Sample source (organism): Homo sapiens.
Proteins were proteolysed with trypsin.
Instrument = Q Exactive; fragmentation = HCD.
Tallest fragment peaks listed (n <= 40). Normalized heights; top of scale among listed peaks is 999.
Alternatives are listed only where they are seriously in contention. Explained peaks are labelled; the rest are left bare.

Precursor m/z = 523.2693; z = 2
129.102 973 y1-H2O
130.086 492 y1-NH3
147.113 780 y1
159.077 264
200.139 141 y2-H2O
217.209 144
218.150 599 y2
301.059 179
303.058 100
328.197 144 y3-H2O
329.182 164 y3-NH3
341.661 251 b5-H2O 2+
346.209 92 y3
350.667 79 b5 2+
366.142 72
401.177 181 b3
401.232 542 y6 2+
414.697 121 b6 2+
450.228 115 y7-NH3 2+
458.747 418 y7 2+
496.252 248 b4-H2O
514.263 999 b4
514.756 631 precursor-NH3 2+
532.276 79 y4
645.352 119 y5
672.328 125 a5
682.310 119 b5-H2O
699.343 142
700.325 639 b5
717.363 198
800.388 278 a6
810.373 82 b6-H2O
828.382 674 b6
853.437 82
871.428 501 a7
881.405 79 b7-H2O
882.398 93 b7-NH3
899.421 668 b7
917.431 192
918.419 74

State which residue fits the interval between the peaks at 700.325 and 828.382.
Difference 128.057, in line with glutamine (Q) (residue mass 128.059).

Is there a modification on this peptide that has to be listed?
Yes: carbamidomethylation on E5.

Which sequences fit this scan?
EDRLE[Carbamidomethyl]QAK (strong, 90%)

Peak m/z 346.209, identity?
m/z: 346.209 | Ion: y3 | Description: the last 3 residues (QAK), charge 1+

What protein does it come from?
Stimulator of interferon genes protein (STING1, Q86WV6), residues 282 to 289.